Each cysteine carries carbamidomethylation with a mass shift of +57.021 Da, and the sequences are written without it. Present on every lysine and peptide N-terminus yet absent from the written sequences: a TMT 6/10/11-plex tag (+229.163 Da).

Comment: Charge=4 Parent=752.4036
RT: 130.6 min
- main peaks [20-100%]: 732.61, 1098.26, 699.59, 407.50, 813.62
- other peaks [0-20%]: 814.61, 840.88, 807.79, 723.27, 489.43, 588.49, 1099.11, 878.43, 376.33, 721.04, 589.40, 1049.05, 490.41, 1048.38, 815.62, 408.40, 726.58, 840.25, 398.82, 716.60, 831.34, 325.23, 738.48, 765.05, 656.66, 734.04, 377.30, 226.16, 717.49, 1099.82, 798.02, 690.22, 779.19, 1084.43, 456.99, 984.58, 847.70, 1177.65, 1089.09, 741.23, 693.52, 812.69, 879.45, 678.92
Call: VFGCDLQEHLQHSGQEVPQVLK, 0.99
PTMs: only the fixed ones | Molecular formula: C127[13C]8H214N34[15N]2O39S | Calculated mass: 3005.5799 Da | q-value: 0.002 | Source protein: Rho GTPase-activating protein 30 (ARHGAP30, Q7Z6I6) | Protein positions: 17-38 | Protein's organism: Homo sapiens | Measured neutral mass: 3005.585 Da
Labelled peaks:
y1	376.33
y2	489.43
y3	588.49
y4	716.60
y5	813.62
y5^2+	407.50
y17^3+	734.04
y1 isotope	377.30
y2 isotope	490.41
y3 isotope	589.40
y5 isotope	814.61

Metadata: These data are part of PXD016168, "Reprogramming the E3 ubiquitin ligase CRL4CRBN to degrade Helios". Organism: Homo sapiens. Sample details: run type: fraction series; strain: Jurkat; material: cells; health: T-cell acute lymphoblastic leukemia cell line; time: 4 hours; tmt channels: vehicle (DMSO) x3, ALV1 1 µM, ALV2 1 µM; fraction: 15. Digest: trypsin. Acquired on Orbitrap Fusion Lumos with CID. MS2 resolution: low (0.5 m/z tolerance).